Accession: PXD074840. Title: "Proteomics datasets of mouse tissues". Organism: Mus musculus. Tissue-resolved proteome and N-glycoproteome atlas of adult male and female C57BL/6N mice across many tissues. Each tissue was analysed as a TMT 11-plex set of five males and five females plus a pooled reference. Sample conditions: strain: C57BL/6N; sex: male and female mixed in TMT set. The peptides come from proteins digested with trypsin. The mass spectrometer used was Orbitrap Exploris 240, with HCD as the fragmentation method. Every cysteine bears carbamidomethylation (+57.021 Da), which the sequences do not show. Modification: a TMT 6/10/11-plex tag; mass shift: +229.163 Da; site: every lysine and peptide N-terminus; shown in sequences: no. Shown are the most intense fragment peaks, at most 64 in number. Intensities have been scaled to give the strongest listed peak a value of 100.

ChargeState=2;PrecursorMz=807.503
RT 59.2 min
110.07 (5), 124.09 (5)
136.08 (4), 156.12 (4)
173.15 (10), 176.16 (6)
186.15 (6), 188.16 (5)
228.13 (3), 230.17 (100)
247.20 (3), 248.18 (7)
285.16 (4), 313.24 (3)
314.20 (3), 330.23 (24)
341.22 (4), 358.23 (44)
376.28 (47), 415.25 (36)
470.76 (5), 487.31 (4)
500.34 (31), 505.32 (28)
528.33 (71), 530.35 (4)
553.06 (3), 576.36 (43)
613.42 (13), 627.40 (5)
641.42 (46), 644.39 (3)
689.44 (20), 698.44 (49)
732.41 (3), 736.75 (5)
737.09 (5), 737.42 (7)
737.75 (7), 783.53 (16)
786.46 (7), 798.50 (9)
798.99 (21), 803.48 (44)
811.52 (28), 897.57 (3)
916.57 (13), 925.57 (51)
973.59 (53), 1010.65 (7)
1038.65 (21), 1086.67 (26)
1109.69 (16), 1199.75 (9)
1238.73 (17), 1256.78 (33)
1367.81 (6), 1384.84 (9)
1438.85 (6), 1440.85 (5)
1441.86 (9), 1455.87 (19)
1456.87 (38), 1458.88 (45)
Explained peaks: y1 = 376.28, y2 = 505.32, y3 = 576.36, y4 = 689.44, y5 = 803.48, y6 = 916.57, y7 = 973.59, y8 = 1086.67, y9 = 1199.75, y10 = 1256.78, b1 = 358.23, b2 = 415.25, b3 = 528.33, b4 = 641.42, b5 = 698.44, b6 = 811.52, b7 = 925.57, b8 = 1038.65, b9 = 1109.69, b10 = 1238.73, y2-H2O = 487.31, y5-NH3 = 786.46, a1 = 330.23, a3 = 500.34, a4 = 613.42, a6 = 783.53, a7 = 897.57, a8 = 1010.65, precursor-H2O 2+ = 798.50, precursor-NH3 2+ = 798.99, int(IN) = 228.13, int(GIN) = 285.16, int(INI) = 341.22, intact tag = 230.17
Candidate sequences:
- QGLLGINIAEK (confidence 0.99)
Modified residues: only the fixed ones
Matched intensity: 79%
Protein match: Long-chain specific acyl-CoA dehydrogenase, mitochondrial (Acadl, P51174)
Precursor neutral mass: 1612.991 Da